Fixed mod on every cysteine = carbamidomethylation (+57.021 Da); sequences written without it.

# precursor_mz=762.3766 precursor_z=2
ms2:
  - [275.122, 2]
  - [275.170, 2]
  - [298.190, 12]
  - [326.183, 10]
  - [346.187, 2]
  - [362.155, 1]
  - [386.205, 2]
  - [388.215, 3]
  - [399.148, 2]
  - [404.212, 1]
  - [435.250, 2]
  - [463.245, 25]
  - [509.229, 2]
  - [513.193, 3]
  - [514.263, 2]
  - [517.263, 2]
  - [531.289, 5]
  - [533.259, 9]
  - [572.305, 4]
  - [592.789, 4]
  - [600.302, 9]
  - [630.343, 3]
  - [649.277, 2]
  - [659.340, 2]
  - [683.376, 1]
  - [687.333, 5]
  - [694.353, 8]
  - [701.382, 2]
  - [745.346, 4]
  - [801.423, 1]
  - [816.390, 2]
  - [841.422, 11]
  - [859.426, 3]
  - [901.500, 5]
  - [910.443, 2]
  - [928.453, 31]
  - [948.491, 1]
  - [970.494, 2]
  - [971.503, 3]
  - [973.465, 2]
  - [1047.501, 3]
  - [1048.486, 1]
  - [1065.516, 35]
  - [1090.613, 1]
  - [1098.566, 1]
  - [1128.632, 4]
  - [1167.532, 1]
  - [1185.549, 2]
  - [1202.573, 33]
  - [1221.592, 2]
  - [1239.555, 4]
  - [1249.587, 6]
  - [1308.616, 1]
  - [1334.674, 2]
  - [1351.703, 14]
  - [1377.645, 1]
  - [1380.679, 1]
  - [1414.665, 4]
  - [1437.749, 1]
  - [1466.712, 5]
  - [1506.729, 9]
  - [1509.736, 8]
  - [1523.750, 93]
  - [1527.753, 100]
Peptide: unassigned

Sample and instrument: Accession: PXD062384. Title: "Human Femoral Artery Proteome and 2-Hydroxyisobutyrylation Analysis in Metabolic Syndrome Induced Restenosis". This one is from Homo sapiens. Proteolysis: trypsin. Instrument for these spectra: timsTOF Pro. These are deconvoluted peaks, so an ion of higher charge, the precursor included, can appear at its 1+ m/z.